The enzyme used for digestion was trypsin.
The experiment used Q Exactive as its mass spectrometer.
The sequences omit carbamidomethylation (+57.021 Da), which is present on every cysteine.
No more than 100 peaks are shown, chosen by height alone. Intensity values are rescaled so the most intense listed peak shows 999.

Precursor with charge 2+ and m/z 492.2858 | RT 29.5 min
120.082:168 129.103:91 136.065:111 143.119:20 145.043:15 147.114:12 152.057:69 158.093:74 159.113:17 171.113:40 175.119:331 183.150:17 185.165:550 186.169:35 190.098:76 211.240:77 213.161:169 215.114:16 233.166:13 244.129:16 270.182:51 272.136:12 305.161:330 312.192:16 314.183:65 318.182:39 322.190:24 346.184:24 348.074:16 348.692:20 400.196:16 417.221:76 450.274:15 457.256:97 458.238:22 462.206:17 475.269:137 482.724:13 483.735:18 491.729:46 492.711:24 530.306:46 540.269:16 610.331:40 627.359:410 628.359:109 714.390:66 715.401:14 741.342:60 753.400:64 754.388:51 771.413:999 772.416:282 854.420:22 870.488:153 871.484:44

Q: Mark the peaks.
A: 158.093 (y1-NH3), 175.119 (y1), 185.165 (a2), 186.169 (a2 M+1), 213.161 (b2), 244.129 (VGS internal), 270.182 (b3), 272.136 (y2-NH3), 314.183 (y6++), 346.184 (y3), 348.692 (y7-H2O++), 400.196 (y4-NH3), 417.221 (y4), 530.306 (y5), 610.331 (y6-NH3), 627.359 (y6), 628.359 (y6 M+1), 714.390 (y7), 753.400 (y8-H2O), 754.388 (y8-NH3), 771.413 (y8), 772.416 (y8 M+1), 870.488 (y9), 871.484 (y9 M+1)

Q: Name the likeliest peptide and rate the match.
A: IVGSPLAGNR [0.99]

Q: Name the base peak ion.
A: The ion y8 gives the peak at m/z 771.413; it corresponds to the last 8 residues (GSPLAGNR), charge 1+.

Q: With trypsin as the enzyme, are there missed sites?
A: None.